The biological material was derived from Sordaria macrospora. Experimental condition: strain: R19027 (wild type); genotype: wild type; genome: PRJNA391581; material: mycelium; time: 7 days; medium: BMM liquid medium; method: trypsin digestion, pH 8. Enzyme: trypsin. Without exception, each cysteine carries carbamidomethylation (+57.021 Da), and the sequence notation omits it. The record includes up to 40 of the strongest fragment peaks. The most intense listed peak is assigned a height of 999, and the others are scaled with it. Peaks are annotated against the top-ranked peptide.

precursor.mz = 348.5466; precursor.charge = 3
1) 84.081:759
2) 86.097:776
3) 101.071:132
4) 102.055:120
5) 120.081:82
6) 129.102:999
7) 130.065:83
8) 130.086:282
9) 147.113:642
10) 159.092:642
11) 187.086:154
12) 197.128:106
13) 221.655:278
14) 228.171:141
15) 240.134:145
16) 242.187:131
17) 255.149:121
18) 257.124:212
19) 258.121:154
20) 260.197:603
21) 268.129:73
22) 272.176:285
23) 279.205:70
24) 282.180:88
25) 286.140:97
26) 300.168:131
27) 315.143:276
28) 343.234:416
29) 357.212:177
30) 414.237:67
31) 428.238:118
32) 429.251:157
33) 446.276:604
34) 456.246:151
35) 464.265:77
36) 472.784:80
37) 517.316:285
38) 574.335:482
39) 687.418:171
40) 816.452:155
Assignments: 147.113 = y1, 260.197 = y2, 446.276 = y3, 517.316 = y4, 574.335 = y5, 687.418 = y6, 472.784 = y8++, 228.171 = b2, 357.212 = b3, 129.102 = y1-H2O, 130.086 = y1-NH3, 242.187 = y2-H2O, 429.251 = y3-NH3, 464.265 = y8-NH3++, 258.121 = int. AW, 272.176 = int. WL-CO, 300.168 = int. WL, 315.143 = int. GAW, 84.081 = immonium K-NH3, 86.097 = immonium L/I, 102.055 = immonium E, 159.092 = immonium W
First choice: VKEIGAWLK [firm]
Elemental formula: C50H82N12O12 | Monoisotopic mass: 1042.6175 Da | Precursor error: +0.4 ppm | From protein: 5'-3' exoribonuclease 1 (SMACR_06532, A0A8S8ZW71) | Position in protein: 1081-1089 | Measured neutral mass: 1042.618 Da